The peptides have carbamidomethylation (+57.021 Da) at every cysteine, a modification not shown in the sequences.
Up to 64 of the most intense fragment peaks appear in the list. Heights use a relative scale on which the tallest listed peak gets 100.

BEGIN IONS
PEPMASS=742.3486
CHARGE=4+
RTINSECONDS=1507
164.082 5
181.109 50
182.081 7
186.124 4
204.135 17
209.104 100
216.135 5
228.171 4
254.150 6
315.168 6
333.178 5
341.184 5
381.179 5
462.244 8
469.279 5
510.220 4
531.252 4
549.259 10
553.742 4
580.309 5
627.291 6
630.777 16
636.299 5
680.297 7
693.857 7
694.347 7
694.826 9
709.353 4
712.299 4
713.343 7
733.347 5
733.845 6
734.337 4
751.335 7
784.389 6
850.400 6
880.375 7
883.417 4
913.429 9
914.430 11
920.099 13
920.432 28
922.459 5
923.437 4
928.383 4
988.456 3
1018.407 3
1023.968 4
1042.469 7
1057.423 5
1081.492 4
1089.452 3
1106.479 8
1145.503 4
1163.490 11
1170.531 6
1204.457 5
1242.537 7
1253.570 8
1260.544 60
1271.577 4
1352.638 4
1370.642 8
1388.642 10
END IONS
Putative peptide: HAPGVSKEDAEEQTVKPGPEEAMSEEGK (99%)
Formula: C123H196N34O49S; Monoisotopic mass: 2965.3611 Da; Share of listed intensity explained: 76%; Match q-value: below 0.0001; Protein match: Microtubule-associated protein 1A (Map1a, Q9QYR6); Taxon: Mus musculus; Stretches of unproven order: H1-A2, P3-V5, S6-K7, E8-E11, E12-V15, P19-E20, S24-E25, G27-K28
Fragment ions: b2 209.104; y12 1260.544; a2 181.109; y26^3 iso1 920.432; y2 204.135; y12^2 630.777; y26^3 920.099; y17-H2O^2 914.430; y11 1163.490; y13 1388.642; y5 549.259; y13^2 694.826; y10 1106.479; y13-H2O 1370.642; b5 462.244; y7 751.335; y8 880.375; y6 680.297; y12-H2O 1242.537; internal-PGV 254.150; y3-H2O 315.168; y16-NH3^2 850.400; y3 333.178; internal-PGPE 381.179; internal-PGVSK 469.279; b18-NH3^2 922.459; internal-SK 216.135; internal-PGVS 341.184; y2-H2O 186.124; y17^2 923.437; internal-VK 228.171; y10^2 553.742; internal-PGPEE 510.220; y21^2 1145.503; y10-NH3 1089.452

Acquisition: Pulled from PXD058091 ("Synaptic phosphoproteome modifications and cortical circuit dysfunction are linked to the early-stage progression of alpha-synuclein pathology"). Sample from Mus musculus. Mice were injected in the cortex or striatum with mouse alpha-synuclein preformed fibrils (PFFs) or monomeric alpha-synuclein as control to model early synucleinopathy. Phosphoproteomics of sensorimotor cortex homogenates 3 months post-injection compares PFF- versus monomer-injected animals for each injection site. Sample conditions: strain: C57; material: sensorimotor cortex homogenate; treatment: alpha-synuclein preformed fibrils; time: 3 months post-injection; extract: phosphopeptide enrichment (PolyMAC). The enzyme used for digestion was trypsin. Spectra were acquired by HCD fragmentation; the instrument was Orbitrap Fusion Lumos.